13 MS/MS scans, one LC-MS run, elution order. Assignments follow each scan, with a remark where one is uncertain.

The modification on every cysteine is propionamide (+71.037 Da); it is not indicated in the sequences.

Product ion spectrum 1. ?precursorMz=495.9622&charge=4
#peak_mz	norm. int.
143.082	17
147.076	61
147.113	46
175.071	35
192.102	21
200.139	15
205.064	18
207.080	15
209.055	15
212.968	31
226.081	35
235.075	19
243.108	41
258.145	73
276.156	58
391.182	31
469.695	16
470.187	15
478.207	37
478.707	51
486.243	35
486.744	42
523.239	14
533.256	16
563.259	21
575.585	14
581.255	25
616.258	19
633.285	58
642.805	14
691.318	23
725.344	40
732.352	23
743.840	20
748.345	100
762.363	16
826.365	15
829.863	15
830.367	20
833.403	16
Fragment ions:
| m/z | ion |
|---|---|
| 258.15 | y2-H2O |
| 147.08 | a2 |
| 633.29 | y5 |
| 276.16 | y2 |
| 147.11 | y1 |
| 243.11 | internal NQ |
| 175.07 | b2 |
| 391.18 | y3 |
| 732.35 | y6 |
| 691.32 | y12-H2O(2+) |
| 743.84 | y13(2+) |
| 830.37 | y15(2+) iso1 |
| 616.26 | y5-NH3 |
| 235.08 | internal SM[Oxidation] |
| 205.06 | internal M[Oxidation]G |
| 833.40 | y7 |
| 207.08 | internal SM[Oxidation]-CO |
| 829.86 | y15(2+) |
| 642.81 | y11(2+) |
Rank 1: SSM[Oxidation]GDSDGKHETVNQDEK at M+1
Reliability: almost certain, 99%

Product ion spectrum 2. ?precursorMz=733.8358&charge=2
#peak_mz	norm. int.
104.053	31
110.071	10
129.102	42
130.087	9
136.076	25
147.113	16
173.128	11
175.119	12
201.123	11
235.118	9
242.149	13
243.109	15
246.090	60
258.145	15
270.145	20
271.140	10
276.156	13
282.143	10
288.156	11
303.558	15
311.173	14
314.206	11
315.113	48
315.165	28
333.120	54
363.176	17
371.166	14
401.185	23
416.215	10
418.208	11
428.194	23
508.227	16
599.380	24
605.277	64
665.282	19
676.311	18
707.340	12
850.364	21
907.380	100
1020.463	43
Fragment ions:
| m/z | ion |
|---|---|
| 907.38 | y8 |
| 605.28 | y5 |
| 246.09 | b2 |
| 333.12 | b3 |
| 315.11 | b3-H2O |
| 1020.46 | y9 |
| 104.05 | imm(M) |
| 315.17 | internal NSL |
| 428.19 | b4-H2O |
| 850.36 | y7 |
| 676.31 | y6 |
| 363.18 | internal PHQ |
| 508.23 | y4 |
| 243.11 | y2 |
| 371.17 | y3 |
| 314.21 | internal SLL |
| 173.13 | internal SL-CO |
| 201.12 | internal SL |
| 110.07 | imm(H) |
| 235.12 | internal PH |
Rank 1: MNSLLGCAPHQHS at M+1
Reliability: almost certain, 99%

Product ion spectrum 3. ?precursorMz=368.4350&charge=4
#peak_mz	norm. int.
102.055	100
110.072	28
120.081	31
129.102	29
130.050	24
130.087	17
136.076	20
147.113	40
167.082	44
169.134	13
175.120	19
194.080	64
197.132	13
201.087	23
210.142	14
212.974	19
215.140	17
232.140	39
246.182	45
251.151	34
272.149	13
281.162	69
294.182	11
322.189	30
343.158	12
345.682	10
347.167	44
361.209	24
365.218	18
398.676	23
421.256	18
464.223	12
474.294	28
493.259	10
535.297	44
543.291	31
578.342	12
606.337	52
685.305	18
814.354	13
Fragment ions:
| m/z | ion |
|---|---|
| 102.06 | imm(E) |
| 347.17 | y3 |
| 232.14 | y2 |
| 120.08 | imm(F) |
| 543.29 | y5 |
| 110.07 | imm(H) |
| 175.12 | y1 |
| 215.14 | a2 |
| 272.15 | y5(2+) |
| 464.22 | b7(2+) |
Rank 1: LEFERHDPVDGR at M+1
Reliability: more likely than not, 80%
Lower-ranked matches: something else, less likely, 20%

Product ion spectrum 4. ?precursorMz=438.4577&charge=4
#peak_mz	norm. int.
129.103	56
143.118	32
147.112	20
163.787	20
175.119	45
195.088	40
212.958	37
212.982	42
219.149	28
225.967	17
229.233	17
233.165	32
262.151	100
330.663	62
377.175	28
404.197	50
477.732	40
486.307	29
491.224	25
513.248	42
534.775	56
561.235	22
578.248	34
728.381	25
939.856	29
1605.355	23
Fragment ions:
| m/z | ion |
|---|---|
| 262.15 | y2 |
| 330.66 | b7(2+) |
| 404.20 | b8(2+) |
| 175.12 | y1 |
| 513.25 | b10(2+) |
| 195.09 | b2 |
| 477.73 | b9(2+) |
| 578.25 | y5 |
| 377.18 | y3 |
| 491.22 | y4 |
| 561.24 | y5-NH3 |
Rank 1: GHSAAVHFFAFSNDSR at M+1
Reliability: almost certain, 99%

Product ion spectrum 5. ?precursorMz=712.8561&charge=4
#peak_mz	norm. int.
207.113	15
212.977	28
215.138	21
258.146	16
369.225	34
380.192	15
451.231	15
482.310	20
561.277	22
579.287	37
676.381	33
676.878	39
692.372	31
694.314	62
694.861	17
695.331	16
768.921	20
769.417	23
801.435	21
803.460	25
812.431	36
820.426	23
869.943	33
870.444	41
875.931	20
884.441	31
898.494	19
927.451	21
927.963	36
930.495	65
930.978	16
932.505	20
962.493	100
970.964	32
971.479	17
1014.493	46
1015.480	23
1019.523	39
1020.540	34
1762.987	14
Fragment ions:
| m/z | ion |
|---|---|
| 1014.49 | y19(2+) |
| 870.44 | y16(2+) iso1 |
| 676.88 | y12(2+) iso1 |
| 579.29 | b5 |
| 812.43 | y15(2+) |
| 676.38 | y12(2+) |
| 869.94 | y16(2+) |
| 970.96 | y18(2+) |
| 692.37 | b6 |
| 769.42 | y14(2+) iso1 |
| 820.43 | b7 |
| 1015.48 | b19-NH3(2+) |
| 561.28 | b5-H2O |
| 801.44 | y7 |
| 927.45 | y17(2+) |
| 215.14 | a2 |
| 768.92 | y14(2+) |
| 451.23 | b4 |
| 380.19 | b3 |
Rank 1: ELHAQLQSSDDSGQPRPSLPSEDLLK at M+1
Reliability: highly likely, 90%

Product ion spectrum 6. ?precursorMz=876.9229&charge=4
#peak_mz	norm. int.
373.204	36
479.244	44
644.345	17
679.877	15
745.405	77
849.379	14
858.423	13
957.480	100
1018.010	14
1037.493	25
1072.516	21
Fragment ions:
| m/z | ion |
|---|---|
| 957.48 | y8 |
| 745.41 | y6 |
| 479.24 | y8(2+) |
| 373.20 | y6(2+) |
| 644.35 | b7-H2O |
Rank 1: GSASVFIPHVTENYKAPSDAASEDAPDPVCTVR at M+3
Reliability: about even, 50%
Lower-ranked matches: GSASVFIPHVTEN[Deamidated]YKAPSDAASEDAPDPVCTVR at M+2, less likely, 10%; something else, about even, 40%
The extra dalton could be deamidation or an isotope peak.

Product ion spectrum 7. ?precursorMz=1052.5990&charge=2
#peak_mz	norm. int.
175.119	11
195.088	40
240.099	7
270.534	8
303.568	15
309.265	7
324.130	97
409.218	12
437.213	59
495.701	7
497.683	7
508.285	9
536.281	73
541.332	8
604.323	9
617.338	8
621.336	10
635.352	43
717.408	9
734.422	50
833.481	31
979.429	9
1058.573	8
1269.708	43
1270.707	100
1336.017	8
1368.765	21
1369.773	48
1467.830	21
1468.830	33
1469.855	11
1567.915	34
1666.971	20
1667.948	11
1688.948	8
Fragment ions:
| m/z | ion |
|---|---|
| 1270.71 | y11 iso1 |
| 324.13 | b3 |
| 536.28 | b5 |
| 437.21 | b4 |
| 734.42 | b7 |
| 1369.77 | y12 iso1 |
| 1269.71 | y11 |
| 635.35 | b6 |
| 195.09 | b2 |
| 1468.83 | y13 iso1 |
| 833.48 | b8 |
| 1467.83 | y13 |
| 1368.77 | y12 |
| 409.22 | a4 |
| 717.41 | y6 |
| 508.29 | a5 |
| 604.32 | y5 |
| 617.34 | b6-H2O |
Rank 1: GHEIVVVVPEVNLLLQESK at M+2
Reliability: almost certain, 99%

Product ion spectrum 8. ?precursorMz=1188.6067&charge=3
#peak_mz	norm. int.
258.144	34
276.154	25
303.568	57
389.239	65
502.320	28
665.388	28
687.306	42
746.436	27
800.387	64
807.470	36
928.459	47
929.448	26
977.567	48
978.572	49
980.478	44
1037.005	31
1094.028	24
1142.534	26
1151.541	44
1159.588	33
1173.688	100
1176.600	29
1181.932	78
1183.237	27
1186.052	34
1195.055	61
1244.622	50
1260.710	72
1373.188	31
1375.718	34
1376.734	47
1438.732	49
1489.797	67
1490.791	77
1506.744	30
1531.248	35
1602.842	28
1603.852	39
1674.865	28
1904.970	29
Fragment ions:
| m/z | ion |
|---|---|
| 1173.69 | y11 |
| 1181.93 | p-H2O(3+) |
| 1490.79 | y14 |
| 1260.71 | y12 |
| 389.24 | y3 |
| 800.39 | b7 |
| 1195.06 | b22(2+) |
| 1244.62 | b11 |
| 978.57 | y9 iso1 |
| 977.57 | y9 |
| 928.46 | b8 |
| 1151.54 | b21(2+) |
| 687.31 | b6 |
| 1603.85 | y15 |
| 807.47 | y7 |
| 258.14 | y2-H2O |
| 1186.05 | b22-H2O(2+) |
| 1159.59 | y22(2+) |
| 1373.19 | y26-NH3(2+) |
| 1506.74 | y28(2+) |
| 502.32 | y4 |
| 665.39 | y5 |
| 1674.87 | y16 |
| 1142.53 | b21-H2O(2+) |
| 276.15 | y2 |
| 1094.03 | b20(2+) |
Rank 1: ESGYLHIQSTKPDTVGCALN[Deamidated]DSPVGLAAYILEK at M+2
Reliability: more likely than not, 75%
Lower-ranked matches: ESGYLHIQ[Deamidated]STKPDTVGCALNDSPVGLAAYILEK at M+2, less likely, 10%; something else, less likely, 15%

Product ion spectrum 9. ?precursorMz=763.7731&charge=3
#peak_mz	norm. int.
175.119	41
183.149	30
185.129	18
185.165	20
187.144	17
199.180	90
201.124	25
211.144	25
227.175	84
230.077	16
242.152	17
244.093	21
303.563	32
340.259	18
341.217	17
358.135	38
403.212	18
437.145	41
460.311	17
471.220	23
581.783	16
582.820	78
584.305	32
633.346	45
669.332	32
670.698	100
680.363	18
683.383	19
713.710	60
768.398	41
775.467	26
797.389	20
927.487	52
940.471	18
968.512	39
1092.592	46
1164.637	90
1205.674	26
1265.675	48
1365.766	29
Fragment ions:
| m/z | ion |
|---|---|
| 199.18 | a2 |
| 1164.64 | y10 |
| 227.18 | b2 |
| 582.82 | y10(2+) |
| 1265.68 | y11 |
| 633.35 | y11(2+) |
| 768.40 | y6 |
| 175.12 | y1 |
| 968.51 | y8 |
| 358.14 | internal NDQ |
| 669.33 | y5 |
| 584.31 | b5 |
| 201.12 | internal VT |
| 471.22 | internal LNDQ |
| 244.09 | internal DQ |
| 680.36 | b6-NH3 |
| 340.26 | internal IIL |
| 341.22 | b3 |
| 230.08 | internal ND |
Rank 1: LLNDQIILVTPVTVVHEIDR at M+2
Reliability: highly likely, 90%

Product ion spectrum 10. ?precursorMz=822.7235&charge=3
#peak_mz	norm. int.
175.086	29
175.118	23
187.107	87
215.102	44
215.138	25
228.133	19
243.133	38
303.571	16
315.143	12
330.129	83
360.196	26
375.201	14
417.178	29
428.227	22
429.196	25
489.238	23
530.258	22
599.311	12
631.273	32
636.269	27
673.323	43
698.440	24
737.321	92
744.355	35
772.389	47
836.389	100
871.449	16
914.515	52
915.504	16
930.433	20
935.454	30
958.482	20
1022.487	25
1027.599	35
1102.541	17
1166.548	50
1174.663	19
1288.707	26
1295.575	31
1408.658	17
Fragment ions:
| m/z | ion |
|---|---|
| 836.39 | y7 |
| 737.32 | y6 |
| 187.11 | a2 |
| 330.13 | b3 |
| 1166.55 | y11 |
| 772.39 | y7-CH4SO |
| 215.10 | b2 |
| 673.32 | y6-CH4SO |
| 243.13 | internal LE |
| 744.36 | b6 |
| 631.27 | b5 |
| 1295.58 | y12 |
| 935.45 | y8 |
| 417.18 | internal DVW[Oxidation] |
| 636.27 | y5 |
| 360.20 | y3 |
| 429.20 | b4 |
| 215.14 | internal LE-CO |
| 1022.49 | y9 |
| 175.12 | y1 |
| 489.24 | y4 |
| 530.26 | internal DVW[Oxidation]L |
| 428.23 | internal LWQ |
| 930.43 | b7 |
| 1408.66 | y13 |
| 1102.54 | y11-CH4SO |
| 315.14 | internal WQ |
Rank 1: DVDVW[Oxidation]LWQLEGSSVVTM[Oxidation]EGQR
Reliability: highly likely, 90%

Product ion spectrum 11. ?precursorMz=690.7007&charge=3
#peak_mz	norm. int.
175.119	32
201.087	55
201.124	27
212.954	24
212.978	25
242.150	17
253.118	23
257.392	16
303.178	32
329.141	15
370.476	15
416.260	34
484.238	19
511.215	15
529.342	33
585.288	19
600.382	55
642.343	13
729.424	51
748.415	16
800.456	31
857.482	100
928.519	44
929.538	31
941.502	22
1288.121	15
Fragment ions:
| m/z | ion |
|---|---|
| 857.48 | y8 |
| 600.38 | y5 |
| 201.09 | internal EA |
| 729.42 | y6 |
| 928.52 | y9 |
| 416.26 | y3 |
| 529.34 | y4 |
| 303.18 | y2 |
| 175.12 | y1 |
| 800.46 | y7 |
| 201.12 | internal SL |
| 242.15 | internal LQ |
Rank 1: VSLQALEAEAEAGAEALLQR at M+1
Reliability: almost certain, 99%

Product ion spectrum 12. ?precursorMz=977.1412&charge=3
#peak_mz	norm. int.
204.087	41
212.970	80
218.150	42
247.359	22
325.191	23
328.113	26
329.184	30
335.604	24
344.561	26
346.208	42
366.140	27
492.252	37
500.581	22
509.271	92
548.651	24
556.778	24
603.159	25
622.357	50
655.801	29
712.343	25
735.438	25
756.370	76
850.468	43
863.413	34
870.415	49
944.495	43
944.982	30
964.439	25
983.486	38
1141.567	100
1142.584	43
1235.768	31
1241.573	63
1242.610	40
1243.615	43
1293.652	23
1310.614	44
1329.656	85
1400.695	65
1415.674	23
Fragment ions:
| m/z | ion |
|---|---|
| 1141.57 | y9 |
| 509.27 | y4 |
| 1329.66 | y11 |
| 756.37 | b7 |
| 1400.70 | y12 |
| 1241.57 | b11 |
| 622.36 | y5 |
| 870.42 | b8 |
| 850.47 | y7 |
| 346.21 | y3 |
| 218.15 | y2 |
| 983.49 | b9 |
| 492.25 | y4-NH3 |
| 329.18 | y3-NH3 |
| 735.44 | y6 |
| 1293.65 | y22-NH3(2+) |
Rank 1: NPNAM[Oxidation]LVNLEECLASTYQDILYQAK at M+1
Reliability: almost certain, 98%

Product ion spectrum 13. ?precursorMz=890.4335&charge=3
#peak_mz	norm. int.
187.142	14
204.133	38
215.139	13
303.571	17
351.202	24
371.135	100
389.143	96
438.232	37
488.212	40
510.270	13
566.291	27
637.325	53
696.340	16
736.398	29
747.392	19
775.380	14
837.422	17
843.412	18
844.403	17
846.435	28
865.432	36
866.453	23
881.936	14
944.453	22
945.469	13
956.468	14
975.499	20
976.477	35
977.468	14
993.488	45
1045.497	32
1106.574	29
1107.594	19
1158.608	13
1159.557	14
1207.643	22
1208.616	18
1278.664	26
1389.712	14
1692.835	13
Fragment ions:
| m/z | ion |
|---|---|
| 371.14 | b3-H2O |
| 389.14 | b3 |
| 637.33 | y6 |
| 993.49 | y9 |
| 488.21 | b4 |
| 204.13 | y2 |
| 438.23 | y4 |
| 865.43 | y8 |
| 976.48 | y9-NH3 |
| 736.40 | y7 |
| 1106.57 | y10 |
| 846.44 | y17(2+) |
| 566.29 | y5 |
| 1278.66 | y12 |
| 351.20 | y3 |
| 1207.64 | y11 |
| 975.50 | y9-H2O |
| 747.39 | y15(2+) |
| 837.42 | y17-H2O(2+) |
| 844.40 | b8-H2O |
| 187.14 | internal TL-CO |
| 1389.71 | y14-NH3 |
| 215.14 | internal TL |
Rank 1: DSWVFGGIDPTSGAATLQEVAQSFGK at M+1
Reliability: almost certain, 99%

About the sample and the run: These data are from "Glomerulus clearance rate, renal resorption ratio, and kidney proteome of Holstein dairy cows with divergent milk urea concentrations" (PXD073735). Material from Bos taurus was analysed. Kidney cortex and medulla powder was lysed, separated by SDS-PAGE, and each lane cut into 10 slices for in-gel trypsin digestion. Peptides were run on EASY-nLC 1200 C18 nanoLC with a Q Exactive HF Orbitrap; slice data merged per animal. Experimental condition: strain: German Holstein; material: kidney cortex and medulla; medium: total mixed ration, 15% crude protein. Proteins were digested with trypsin. Acquisition was done on Q Exactive HF.